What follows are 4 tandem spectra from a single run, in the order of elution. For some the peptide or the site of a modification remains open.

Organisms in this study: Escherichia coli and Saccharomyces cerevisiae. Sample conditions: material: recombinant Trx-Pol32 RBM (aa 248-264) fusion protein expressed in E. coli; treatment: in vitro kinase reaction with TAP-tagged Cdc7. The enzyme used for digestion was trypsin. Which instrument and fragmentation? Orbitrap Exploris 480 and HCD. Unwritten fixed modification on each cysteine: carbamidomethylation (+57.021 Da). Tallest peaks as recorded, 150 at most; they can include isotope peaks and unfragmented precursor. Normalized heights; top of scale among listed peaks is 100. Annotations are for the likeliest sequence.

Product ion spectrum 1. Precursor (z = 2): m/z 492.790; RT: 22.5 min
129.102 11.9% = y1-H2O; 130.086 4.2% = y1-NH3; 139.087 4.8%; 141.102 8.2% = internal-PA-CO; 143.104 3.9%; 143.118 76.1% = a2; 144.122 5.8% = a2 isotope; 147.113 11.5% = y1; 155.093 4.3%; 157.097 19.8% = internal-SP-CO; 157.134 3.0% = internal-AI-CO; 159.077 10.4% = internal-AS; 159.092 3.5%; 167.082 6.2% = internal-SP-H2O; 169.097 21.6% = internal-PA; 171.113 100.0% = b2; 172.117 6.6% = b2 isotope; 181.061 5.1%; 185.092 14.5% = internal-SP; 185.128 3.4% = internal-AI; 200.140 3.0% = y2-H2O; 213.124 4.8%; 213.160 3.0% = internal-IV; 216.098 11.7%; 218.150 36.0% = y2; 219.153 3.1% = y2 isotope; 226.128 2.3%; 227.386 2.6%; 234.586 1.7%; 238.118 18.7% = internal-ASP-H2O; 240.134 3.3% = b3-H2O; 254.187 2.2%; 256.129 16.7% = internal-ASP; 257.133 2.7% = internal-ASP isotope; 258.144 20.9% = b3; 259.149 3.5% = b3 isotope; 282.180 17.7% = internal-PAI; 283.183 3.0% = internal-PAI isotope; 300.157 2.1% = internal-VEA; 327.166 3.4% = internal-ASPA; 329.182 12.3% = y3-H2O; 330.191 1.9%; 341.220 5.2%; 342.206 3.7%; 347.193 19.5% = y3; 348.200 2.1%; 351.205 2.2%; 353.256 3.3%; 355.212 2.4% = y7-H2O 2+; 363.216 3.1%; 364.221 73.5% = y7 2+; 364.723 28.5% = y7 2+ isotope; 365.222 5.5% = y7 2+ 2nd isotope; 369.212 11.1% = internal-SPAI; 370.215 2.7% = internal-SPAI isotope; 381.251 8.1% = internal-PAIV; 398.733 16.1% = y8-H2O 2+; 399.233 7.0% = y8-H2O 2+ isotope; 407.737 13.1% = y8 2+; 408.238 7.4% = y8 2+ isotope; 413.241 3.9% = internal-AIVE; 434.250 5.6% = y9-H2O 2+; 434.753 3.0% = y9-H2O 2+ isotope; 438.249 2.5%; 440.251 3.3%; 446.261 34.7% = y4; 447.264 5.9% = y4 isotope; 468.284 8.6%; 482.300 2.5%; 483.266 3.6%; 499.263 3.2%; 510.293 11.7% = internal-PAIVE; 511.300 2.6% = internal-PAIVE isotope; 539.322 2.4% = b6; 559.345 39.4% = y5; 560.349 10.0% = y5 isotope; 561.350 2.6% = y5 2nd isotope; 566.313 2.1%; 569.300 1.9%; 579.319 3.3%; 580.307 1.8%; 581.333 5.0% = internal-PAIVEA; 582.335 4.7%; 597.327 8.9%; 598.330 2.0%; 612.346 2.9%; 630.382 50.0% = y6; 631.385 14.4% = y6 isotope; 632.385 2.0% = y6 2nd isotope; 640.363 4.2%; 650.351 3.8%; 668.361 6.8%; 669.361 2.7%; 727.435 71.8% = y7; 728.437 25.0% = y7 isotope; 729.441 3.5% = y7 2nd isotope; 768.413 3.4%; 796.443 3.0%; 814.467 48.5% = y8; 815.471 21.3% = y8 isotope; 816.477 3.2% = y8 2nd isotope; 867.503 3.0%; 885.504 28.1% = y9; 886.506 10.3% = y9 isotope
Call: VASPAIVEAK
Confidence in the match: almost certain
Also possible: -

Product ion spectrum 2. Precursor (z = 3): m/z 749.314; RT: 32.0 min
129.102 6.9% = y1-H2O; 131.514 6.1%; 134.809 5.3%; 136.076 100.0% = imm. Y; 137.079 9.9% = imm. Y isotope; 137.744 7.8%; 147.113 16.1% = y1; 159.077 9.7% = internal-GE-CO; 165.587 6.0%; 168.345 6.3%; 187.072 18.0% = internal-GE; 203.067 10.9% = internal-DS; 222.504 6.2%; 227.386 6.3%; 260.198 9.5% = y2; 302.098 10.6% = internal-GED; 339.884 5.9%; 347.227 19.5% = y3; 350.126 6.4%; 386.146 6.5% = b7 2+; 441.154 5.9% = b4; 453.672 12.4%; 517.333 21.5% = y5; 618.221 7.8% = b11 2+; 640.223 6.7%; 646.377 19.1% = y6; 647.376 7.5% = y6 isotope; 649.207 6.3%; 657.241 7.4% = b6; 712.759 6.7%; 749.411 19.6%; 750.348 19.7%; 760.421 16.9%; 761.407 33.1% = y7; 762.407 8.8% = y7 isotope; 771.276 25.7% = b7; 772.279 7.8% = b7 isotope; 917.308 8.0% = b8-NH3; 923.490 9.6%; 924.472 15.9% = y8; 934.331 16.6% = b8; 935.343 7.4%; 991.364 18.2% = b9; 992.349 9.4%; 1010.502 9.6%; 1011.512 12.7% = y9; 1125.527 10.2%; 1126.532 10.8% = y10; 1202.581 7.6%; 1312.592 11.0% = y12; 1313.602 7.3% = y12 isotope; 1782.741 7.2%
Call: MDGHTDNYGEDSYN[Deamidated]EGLSLK
Confidence in the match: highly likely
Also possible: -

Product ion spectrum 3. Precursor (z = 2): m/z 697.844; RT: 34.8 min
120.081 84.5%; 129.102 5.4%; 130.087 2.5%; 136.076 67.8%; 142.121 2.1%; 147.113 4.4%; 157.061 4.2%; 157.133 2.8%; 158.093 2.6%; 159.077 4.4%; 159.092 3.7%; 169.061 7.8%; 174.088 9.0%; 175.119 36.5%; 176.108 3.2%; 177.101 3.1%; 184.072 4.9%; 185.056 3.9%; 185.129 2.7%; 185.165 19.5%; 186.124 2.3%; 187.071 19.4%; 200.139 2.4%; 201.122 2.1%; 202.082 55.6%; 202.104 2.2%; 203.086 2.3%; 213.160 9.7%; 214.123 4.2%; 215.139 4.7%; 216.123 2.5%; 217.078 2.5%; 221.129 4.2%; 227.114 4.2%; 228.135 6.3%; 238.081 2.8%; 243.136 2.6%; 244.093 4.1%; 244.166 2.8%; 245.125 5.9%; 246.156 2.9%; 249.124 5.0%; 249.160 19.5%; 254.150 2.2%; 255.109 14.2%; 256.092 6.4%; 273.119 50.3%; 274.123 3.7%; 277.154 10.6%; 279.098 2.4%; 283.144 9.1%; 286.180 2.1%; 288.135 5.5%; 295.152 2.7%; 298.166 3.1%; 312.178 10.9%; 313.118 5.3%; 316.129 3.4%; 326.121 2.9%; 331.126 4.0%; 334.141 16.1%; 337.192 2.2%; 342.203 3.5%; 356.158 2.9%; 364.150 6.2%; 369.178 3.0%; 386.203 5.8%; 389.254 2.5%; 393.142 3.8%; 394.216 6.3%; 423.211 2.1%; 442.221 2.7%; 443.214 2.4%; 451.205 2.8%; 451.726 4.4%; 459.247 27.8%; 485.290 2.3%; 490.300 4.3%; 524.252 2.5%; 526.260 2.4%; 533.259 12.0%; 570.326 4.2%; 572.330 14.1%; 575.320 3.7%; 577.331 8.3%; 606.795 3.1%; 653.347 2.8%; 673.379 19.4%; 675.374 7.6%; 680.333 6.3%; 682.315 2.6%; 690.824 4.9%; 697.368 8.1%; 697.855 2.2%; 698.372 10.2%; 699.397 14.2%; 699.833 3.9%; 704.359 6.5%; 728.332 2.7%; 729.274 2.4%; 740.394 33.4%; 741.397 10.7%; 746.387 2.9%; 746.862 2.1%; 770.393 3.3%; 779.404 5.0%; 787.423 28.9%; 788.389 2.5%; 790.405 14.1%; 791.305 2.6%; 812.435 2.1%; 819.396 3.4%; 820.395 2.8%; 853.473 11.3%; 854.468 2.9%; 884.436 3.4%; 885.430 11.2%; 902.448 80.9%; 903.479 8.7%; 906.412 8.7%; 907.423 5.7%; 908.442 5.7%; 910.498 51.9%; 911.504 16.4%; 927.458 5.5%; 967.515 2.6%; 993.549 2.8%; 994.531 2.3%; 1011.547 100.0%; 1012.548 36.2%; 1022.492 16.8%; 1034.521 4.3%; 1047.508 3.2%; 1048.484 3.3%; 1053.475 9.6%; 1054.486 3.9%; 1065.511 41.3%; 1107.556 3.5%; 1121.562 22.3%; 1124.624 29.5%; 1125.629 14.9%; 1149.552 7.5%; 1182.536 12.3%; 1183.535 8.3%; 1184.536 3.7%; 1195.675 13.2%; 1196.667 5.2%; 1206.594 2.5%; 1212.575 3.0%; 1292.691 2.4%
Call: none found

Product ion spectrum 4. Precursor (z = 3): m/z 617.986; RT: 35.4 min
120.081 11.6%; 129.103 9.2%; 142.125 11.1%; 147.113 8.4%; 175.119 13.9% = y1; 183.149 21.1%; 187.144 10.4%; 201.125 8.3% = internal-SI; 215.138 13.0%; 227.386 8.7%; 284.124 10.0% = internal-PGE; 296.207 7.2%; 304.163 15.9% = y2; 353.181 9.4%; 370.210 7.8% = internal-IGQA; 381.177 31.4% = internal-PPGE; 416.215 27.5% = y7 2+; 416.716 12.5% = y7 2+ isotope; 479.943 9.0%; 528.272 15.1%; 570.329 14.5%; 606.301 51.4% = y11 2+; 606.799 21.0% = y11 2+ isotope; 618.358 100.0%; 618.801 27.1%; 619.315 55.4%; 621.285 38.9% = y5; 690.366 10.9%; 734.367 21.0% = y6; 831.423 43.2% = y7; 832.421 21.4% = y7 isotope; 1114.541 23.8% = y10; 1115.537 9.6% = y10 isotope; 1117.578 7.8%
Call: ASIGQALPPGEPLSTEER
Confidence in the match: highly likely
Also possible: -